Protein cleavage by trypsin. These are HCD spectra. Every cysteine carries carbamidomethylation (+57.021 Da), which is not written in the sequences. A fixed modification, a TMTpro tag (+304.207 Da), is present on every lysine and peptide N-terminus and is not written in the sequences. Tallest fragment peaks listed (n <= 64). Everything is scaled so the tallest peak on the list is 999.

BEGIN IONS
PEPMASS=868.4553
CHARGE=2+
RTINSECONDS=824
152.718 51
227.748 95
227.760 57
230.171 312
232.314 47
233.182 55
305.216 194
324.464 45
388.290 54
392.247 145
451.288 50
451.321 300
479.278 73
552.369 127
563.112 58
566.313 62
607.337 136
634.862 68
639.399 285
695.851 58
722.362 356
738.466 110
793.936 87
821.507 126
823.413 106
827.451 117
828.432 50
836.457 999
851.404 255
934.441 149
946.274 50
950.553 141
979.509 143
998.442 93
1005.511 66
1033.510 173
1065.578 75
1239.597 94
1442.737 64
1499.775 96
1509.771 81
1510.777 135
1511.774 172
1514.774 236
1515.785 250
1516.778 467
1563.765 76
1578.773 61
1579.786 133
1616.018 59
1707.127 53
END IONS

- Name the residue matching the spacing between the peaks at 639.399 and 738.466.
  Measured gap 99.067 versus residue mass 99.068: a match to valine (V).

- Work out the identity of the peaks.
  y1 451.321 | y2 552.369 | y3 639.399 | y4 738.466 | b1 392.247 | b2 479.278 | b3 607.337 | b4 722.362 | b5 851.404 | b6 998.442 | y5-CH4SO 821.507 | y6-CH4SO 950.553 | y7-CH4SO 1065.578 | b6-CH4SO 934.441 | b7-CH4SO 1033.510 | a2 451.288 | a5 823.413 | precursor-CH4SO^2+ 836.457 | cleaved tag 305.216

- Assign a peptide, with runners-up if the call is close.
  1) SSQDEM(ox)VSTK | 99%

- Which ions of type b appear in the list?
  b1, b2, b3, b4, b5 and b6.

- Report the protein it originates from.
  E3 ubiquitin-protein ligase Praja-2 (PJA2, O43164), residues 259 to 268.

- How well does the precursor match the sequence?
  The error is +0.3 ppm relative to the theoretical m/z of 868.4550.

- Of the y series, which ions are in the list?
  y1, y2, y3 and y4.